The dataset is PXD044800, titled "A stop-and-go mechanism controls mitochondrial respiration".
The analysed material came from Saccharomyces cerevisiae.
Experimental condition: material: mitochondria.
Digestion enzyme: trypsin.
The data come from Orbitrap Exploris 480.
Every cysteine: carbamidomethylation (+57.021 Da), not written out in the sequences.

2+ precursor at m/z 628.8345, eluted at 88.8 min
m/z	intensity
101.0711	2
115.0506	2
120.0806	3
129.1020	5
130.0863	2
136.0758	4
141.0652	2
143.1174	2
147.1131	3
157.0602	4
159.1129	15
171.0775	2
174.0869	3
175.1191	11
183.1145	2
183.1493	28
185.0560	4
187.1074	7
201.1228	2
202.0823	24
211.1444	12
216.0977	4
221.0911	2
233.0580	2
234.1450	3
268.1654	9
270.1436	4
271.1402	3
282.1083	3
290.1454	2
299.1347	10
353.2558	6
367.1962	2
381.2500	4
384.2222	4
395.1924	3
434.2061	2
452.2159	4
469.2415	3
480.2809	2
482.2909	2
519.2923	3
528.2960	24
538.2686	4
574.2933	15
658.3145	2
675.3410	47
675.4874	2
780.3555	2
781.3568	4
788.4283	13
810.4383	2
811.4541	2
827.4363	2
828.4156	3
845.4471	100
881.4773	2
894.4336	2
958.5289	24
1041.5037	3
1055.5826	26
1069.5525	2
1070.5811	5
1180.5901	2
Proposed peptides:
* SNPLGITGNLDR - almost certain
Formula: C52H89N17O19; Theoretical neutral mass: 1255.6521 Da; Error: +1.9 ppm; Explained intensity: 76%; Residues the ladder does not order: S1-N2, G8-L10
What each peak is:
ion	m/z
y_8	845.4471
y_6	675.3410
internal PL-CO	183.1493
y_10	1055.5826
y_9	958.5289
y_10(2+)	528.2960
b_2	202.0823
y_5	574.2933
y_7	788.4283
internal PL	211.1444
y_1	175.1191
b_3	299.1347
internal PLG	268.1654
b_5-NH3	452.2159
internal PLGI	381.2500
b_2-NH3	185.0560
a_2	174.0869
b_3-NH3	282.1083
b_4-NH3	395.1924
y_8-NH3	828.4156
b_5	469.2415
y_10-H2O(2+)	519.2923
a_3	271.1402
y_2	290.1454
y_6-NH3	658.3145
y_8-H2O	827.4363